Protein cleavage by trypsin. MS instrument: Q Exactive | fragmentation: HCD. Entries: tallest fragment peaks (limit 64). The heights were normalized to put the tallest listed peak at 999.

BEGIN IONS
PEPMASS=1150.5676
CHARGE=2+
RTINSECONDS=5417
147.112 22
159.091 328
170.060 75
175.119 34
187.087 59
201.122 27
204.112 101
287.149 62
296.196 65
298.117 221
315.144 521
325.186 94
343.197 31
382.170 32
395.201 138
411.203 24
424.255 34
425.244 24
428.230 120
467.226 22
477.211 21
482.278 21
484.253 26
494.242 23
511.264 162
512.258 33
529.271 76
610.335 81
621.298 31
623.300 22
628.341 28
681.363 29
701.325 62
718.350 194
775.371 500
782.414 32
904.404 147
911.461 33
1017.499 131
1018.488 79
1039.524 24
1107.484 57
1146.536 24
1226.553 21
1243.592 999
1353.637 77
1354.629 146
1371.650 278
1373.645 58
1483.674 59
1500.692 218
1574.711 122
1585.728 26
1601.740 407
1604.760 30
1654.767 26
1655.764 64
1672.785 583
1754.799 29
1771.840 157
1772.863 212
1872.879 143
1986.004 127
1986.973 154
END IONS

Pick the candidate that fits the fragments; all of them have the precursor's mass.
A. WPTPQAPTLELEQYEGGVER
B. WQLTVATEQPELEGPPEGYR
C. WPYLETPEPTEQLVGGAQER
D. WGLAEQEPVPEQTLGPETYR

B, which is WQLTVATEQPELEGPPEGYR. The counts of b and y ions that match are 1 for A, 19 for B, 1 for C and 3 for D.

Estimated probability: 99%
Fragment matches: 175.119 = y1, 395.201 = y3, 621.298 = y5, 718.350 = y6, 775.371 = y7, 904.404 = y8, 1017.499 = y9, 1146.536 = y10, 1243.592 = y11, 1371.650 = y12, 1500.692 = y13, 1601.740 = y14, 1672.785 = y15, 1771.840 = y16, 1872.879 = y17, 315.144 = b2, 428.230 = b3, 529.271 = b4, 628.341 = b5, 701.325 = y6-NH3, 1226.553 = y11-NH3, 1353.637 = y12-H2O, 1354.629 = y12-NH3, 1483.674 = y13-NH3, 1654.767 = y15-H2O, 1655.764 = y15-NH3, 1754.799 = y16-NH3, 298.117 = b2-NH3, 411.203 = b3-NH3, 511.264 = b4-H2O, 610.335 = b5-H2O, 681.363 = b6-H2O, 782.414 = b7-H2O, 911.461 = b8-H2O, 1039.524 = b9-H2O, 287.149 = a2, 201.122 = TV internal, 325.186 = QLT-H2O internal, 343.197 = QLT internal, 623.300 = PELEGP internal, 159.091 = W immonium